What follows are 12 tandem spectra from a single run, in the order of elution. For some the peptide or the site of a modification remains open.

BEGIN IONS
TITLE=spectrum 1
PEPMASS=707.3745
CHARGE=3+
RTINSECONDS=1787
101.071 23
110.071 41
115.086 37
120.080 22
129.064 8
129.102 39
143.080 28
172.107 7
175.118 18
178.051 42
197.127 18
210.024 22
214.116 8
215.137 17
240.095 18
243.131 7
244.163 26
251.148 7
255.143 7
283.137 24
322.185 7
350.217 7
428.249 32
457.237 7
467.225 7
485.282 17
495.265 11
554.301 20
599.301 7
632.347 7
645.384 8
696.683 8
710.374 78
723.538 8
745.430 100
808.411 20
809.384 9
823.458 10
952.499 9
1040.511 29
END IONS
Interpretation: AAADKAAAQQQIEIPGQPSPK isolated at M+1, probability 90%
Mods: none; Theoretical neutral mass: 2118.1069 Da
Fragment matches: 101.071: Q immonium, 115.086: a_2, 129.102: y_1-H2O, 143.080: b_2, 214.116: b_3, 244.163: y_2, 283.137: internal PGQ, 428.249: y_4, 457.237: b_5, 599.301: b_7, 710.374: y_7, 823.458: y_8, 952.499: y_9

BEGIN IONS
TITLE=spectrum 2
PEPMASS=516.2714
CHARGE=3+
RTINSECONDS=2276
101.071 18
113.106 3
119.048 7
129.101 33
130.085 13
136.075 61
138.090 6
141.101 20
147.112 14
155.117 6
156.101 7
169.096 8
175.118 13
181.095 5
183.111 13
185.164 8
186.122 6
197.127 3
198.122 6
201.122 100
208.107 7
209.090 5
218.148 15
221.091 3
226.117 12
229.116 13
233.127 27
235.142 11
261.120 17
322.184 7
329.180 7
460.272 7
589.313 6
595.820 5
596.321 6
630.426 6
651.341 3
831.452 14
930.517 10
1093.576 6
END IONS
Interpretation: DLQPYVGK(+57.02)ELEAK, probability 75%; else another sequence or form, probability 25%
Fragment matches: 101.071: Q immonium, 129.101: y_1-H2O, 130.085: y_1-NH3, 136.075: Y immonium, 147.112: y_1, 198.122: internal QP-CO, 201.122: a_2, 218.148: y_2, 226.117: internal QP, 229.116: b_2, 233.127: internal PY-CO, 261.120: internal PY, 329.180: a_3, 460.272: y_4, 589.313: y_5, 595.820: y_10 2+, 596.321: y_10 2+ isotope, 651.341: y_11-NH3 2+, 831.452: y_7, 930.517: y_8, 1093.576: y_9

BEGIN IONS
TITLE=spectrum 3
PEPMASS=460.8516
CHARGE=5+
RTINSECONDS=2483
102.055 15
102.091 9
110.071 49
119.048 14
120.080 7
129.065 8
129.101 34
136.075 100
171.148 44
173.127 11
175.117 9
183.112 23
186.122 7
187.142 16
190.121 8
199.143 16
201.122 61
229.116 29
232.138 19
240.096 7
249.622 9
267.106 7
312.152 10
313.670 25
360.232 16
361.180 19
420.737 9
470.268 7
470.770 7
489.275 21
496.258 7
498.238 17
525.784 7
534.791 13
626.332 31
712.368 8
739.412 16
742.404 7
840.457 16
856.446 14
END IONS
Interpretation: VVEQTGKNYLVEVTLHEGRK isolated at M+1, probability 98%
Mods: none; Theoretical neutral mass: 2298.2332 Da
Fragment matches: 102.055: E immonium, 110.071: H immonium, 129.101: y_1-H2O, 136.075: Y immonium, 171.148: a_2, 173.127: internal VT-CO, 183.112: internal VT-H2O, 186.122: internal GK, 199.143: b_2, 201.122: internal VT, 229.116: internal VE, 267.106: internal HE, 313.670: y_5 2+, 360.232: y_3, 420.737: y_7 2+, 470.268: y_8 2+, 470.770: y_8 2+ isotope, 489.275: y_4, 525.784: y_9-H2O 2+, 534.791: y_9 2+, 626.332: y_5, 739.412: y_6, 742.404: b_7, 840.457: y_7, 856.446: b_8

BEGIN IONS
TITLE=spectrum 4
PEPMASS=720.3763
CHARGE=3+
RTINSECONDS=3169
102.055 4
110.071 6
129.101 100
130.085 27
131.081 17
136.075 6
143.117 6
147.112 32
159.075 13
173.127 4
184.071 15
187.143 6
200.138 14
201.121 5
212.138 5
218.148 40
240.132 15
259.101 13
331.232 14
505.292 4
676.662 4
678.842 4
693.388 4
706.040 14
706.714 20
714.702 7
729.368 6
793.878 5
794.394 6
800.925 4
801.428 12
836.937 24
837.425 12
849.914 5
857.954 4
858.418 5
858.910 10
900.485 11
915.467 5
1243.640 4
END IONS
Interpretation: (+43.01)-SAGTKASELRELGNEELLAK, probability 40%; else another sequence or form, probability 60%
Fragment matches: 102.055: E immonium, 129.101: y_1-H2O, 130.085: y_1-NH3, 147.112: y_1, 184.071: b_2-H2O, 200.138: y_2-H2O, 201.121: y_2-NH3, 218.148: y_2, 259.101: b_3, 331.232: y_3, 714.702: precursor-NH3 3+, 729.368: b_14 2+, 793.878: b_15 2+, 800.925: y_14 2+, 900.485: y_16 2+

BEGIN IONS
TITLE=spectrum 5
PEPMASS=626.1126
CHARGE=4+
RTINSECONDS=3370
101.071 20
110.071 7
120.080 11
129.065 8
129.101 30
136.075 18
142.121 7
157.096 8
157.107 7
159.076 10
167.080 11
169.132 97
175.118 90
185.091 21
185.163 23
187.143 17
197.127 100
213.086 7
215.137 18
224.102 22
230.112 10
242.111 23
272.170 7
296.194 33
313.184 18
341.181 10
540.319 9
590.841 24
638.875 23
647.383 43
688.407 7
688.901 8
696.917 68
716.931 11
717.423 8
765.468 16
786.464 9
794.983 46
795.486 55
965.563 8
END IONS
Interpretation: ITGAQTPSGVPVVITAPVVERPRR isolated at M+1, probability 90%
Mods: none; Theoretical neutral mass: 2499.4285 Da
Fragment matches: 101.071: Q immonium, 129.065: internal GA, 129.101: internal GV-CO, 157.096: internal GV, 157.107: y_1-H2O, 159.076: internal TG, 167.080: internal PS-H2O, 175.118: y_1, 185.091: internal PS, 187.143: a_2, 197.127: b_2-H2O, 215.137: b_2, 224.102: internal PSG-H2O, 230.112: internal QT, 242.111: internal PSG, 296.194: internal VPV, 540.319: y_9 2+, 590.841: y_10 2+, 638.875: y_11-NH3 2+, 647.383: y_11 2+, 688.407: y_12-NH3 2+, 696.917: y_12 2+, 786.464: y_14-NH3 2+, 794.983: y_14 2+, 795.486: y_14 2+ isotope

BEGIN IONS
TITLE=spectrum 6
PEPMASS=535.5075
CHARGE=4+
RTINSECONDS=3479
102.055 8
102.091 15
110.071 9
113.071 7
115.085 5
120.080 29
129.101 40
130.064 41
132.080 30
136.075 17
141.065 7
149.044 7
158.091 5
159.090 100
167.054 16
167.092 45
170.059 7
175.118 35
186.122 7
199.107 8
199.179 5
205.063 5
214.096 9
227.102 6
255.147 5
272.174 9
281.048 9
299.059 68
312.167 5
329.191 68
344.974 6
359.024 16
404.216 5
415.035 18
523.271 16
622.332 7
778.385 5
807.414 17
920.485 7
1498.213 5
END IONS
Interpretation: M(+15.99)GSGKGSPEWWIANVH(+57.02)PGR, probability 35%; else another sequence or form, probability 65%
Fragment matches: 102.055: E immonium, 110.071: H immonium, 141.065: b_2-CH4SO, 158.091: y_1-NH3, 159.090: W immonium, 175.118: y_1, 205.063: b_2, 312.167: y_3-NH3, 329.191: y_3, 404.216: y_7 2+, 523.271: y_4, 622.332: y_5, 807.414: y_7

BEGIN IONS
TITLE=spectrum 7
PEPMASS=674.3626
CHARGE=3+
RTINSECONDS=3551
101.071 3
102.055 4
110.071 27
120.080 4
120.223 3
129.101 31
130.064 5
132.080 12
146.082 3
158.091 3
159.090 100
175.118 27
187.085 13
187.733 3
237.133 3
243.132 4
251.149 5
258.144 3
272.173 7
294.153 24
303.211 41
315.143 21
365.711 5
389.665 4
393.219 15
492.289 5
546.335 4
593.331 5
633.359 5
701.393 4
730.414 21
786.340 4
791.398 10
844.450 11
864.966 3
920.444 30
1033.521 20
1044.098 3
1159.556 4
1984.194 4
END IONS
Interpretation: (+43.01)-IHVVTGVIEGENPSTKAAR, probability 85%; else another sequence or form, probability 15%
Mods: carbamylation on the N-terminus; Theoretical neutral mass: 2020.0702 Da
Fragment matches: 102.055: E immonium, 110.071: H immonium, 129.101: a_1, 158.091: y_1-NH3, 175.118: y_1, 258.144: internal VTG, 294.153: b_2, 365.711: y_7 2+, 393.219: b_3, 492.289: b_4, 546.335: y_5, 593.331: b_5, 633.359: y_6, 730.414: y_7, 844.450: y_8, 1159.556: y_11

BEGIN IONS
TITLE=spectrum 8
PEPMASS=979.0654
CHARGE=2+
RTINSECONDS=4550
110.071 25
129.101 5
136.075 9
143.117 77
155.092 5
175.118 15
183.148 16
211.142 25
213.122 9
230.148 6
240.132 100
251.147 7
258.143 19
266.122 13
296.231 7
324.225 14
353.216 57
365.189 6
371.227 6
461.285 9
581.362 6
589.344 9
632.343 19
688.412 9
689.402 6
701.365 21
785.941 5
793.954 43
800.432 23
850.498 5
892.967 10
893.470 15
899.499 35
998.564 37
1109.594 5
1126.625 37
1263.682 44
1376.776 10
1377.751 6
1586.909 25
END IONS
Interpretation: (+57.02)-ISIPLIHQVVVAQNAAAR, probability 65%; else another sequence or form, probability 35%
Fragment matches: 110.071: H immonium, 143.117: a_1, 175.118: y_1, 183.148: internal IP-CO, 211.142: internal IP, 230.148: a_2, 240.132: b_2-H2O, 251.147: internal IH, 258.143: b_2, 266.122: internal HQ, 324.225: internal IPL, 353.216: b_3-H2O, 365.189: internal HQV, 371.227: b_3, 461.285: internal PLIH, 581.362: b_5, 589.344: internal PLIHQ, 632.343: y_12 2+, 688.412: internal PLIHQV, 701.365: y_7, 793.954: y_15 2+, 800.432: y_8, 850.498: y_16 2+, 899.499: y_9, 998.564: y_10, 1109.594: y_11-NH3, 1126.625: y_11, 1263.682: y_12, 1376.776: y_13, 1586.909: y_15

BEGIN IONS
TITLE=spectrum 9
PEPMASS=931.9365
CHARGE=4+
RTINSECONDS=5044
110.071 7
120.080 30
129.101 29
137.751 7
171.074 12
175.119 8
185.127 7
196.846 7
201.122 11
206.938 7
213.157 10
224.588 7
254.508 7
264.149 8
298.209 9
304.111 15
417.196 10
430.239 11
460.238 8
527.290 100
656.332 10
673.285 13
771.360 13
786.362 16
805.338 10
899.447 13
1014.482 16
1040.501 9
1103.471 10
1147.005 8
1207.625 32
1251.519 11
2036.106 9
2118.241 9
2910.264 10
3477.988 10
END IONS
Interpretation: TREGNDLIDEMSESGVIDKTALVFGQM(+15.99)DEPPGTR isolated at M+1, probability 80%; else TREGNDLIDEM(+15.99)SESGVIDKTALVFGQMDEPPGTR isolated at M+1, probability 5%
The site of the modification is ambiguous.
Fragment matches (first sequence): 120.080: F immonium, 175.119: y_1, 185.127: internal AL, 213.157: internal VI, 264.149: y_5 2+, 304.111: internal SES, 430.239: y_4, 527.290: y_5, 656.332: y_6, 673.285: b_6, 771.360: y_7, 786.362: b_7, 899.447: b_8, 1014.482: b_9, 1103.471: y_10

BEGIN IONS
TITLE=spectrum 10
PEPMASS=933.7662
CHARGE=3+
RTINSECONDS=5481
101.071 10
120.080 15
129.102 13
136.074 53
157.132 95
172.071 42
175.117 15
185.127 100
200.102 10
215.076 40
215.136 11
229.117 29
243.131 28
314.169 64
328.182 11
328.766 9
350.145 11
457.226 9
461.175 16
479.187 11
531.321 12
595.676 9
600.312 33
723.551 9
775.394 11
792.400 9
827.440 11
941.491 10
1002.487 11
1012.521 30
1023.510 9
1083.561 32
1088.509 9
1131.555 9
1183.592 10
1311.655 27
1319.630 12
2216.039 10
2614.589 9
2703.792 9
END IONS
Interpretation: (+43.01)-GNYTFGLTEQVMFHEIDQDKIDR, probability 30%; else another sequence or form, probability 70%
Fragment matches: 101.071: Q immonium, 120.080: F immonium, 136.074: Y immonium, 175.117: y_1, 215.076: b_2, 350.145: a_3, 461.175: b_4-H2O, 479.187: b_4, 531.321: y_4, 1131.555: y_9

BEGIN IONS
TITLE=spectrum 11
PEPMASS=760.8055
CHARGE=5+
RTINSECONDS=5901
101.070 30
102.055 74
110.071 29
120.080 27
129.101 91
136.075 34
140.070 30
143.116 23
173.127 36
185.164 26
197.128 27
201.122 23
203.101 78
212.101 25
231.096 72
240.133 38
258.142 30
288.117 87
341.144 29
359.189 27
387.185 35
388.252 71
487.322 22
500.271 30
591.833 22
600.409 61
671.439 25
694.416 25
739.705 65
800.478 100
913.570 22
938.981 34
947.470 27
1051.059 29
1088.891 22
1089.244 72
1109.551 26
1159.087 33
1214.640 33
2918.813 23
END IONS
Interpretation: TEGVIPSRELSIKHDVDPN(+0.98)EVVAVGDEIEALVLQK, probability 70%; else TEGVIPSRELSIKHDVDPNEVVAVGDEIEALVLQK isolated at M+1, probability 20%
A deamidated peptide is hard to tell from a heavier isotope of the unmodified one.
Fragment matches (first sequence): 101.070: Q immonium, 102.055: E immonium, 110.071: H immonium, 129.101: y_1-H2O, 173.127: internal LS-CO, 201.122: internal LS, 203.101: a_2, 231.096: b_2, 258.142: y_2-NH3, 288.117: b_3, 359.189: a_4, 387.185: b_4, 388.252: y_3, 487.322: y_4, 500.271: b_5, 600.409: y_5, 671.439: y_6, 800.478: y_7, 913.570: y_8, 938.981: b_17 2+, 1109.551: b_20 2+, 1159.087: b_21 2+, 1214.640: y_11

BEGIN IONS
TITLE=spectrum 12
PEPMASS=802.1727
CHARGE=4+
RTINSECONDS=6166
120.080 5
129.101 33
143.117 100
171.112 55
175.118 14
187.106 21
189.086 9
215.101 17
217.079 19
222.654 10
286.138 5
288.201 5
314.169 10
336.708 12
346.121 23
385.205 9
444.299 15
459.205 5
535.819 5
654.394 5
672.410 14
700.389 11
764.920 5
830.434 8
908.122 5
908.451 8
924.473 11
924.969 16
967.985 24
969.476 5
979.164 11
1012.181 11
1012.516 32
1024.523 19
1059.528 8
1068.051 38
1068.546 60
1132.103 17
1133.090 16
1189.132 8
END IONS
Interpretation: AVVDVSEELKSLSSTMESIEAVLDLDRLR isolated at M+1, probability 99%
Mods: none; Theoretical neutral mass: 3203.6595 Da
Fragment matches: 143.117: a_2, 171.112: b_2, 175.118: y_1, 187.106: internal VS, 189.086: internal ST, 215.101: internal VD, 217.079: internal SE, 222.654: y_3 2+, 288.201: y_2, 314.169: internal VVD, 336.708: y_5 2+, 346.121: internal SEE, 385.205: b_4, 444.299: y_3, 459.205: internal SEEL, 535.819: y_9 2+, 654.394: y_5-H2O, 672.410: y_5, 700.389: y_12 2+, 764.920: y_13 2+, 830.434: y_14 2+, 924.473: y_16 2+, 924.969: y_16 2+ isotope, 967.985: y_17 2+, 979.164: y_26 3+, 1012.181: y_27 3+, 1012.516: y_27 3+ isotope, 1024.523: y_18 2+, 1059.528: y_19-NH3 2+, 1068.051: y_19 2+, 1068.546: y_19 2+ isotope, 1132.103: y_20 2+

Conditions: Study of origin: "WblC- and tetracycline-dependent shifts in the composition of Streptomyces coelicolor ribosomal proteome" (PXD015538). The sample under study is from Streptomyces coelicolor A3(2). The study tests whether the antibiotic-responsive transcription factor WblC (WhiB7) changes the protein composition of ribosomes during tetracycline stress in Streptomyces coelicolor. 70S ribosome fractions from untreated wild type, tetracycline-treated wild type and tetracycline-treated ΔwblC cells were compared by label-free quantitative proteomics. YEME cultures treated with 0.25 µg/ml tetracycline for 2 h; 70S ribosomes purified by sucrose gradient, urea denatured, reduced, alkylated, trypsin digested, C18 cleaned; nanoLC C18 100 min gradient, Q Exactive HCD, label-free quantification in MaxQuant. Conditions of this sample: strain: A3(2); material: 70S ribosome fraction; genotype: wild type; treatment: untreated. Enzyme used for proteolysis: trypsin. Mass spectrometer Q Exactive, fragmentation HCD.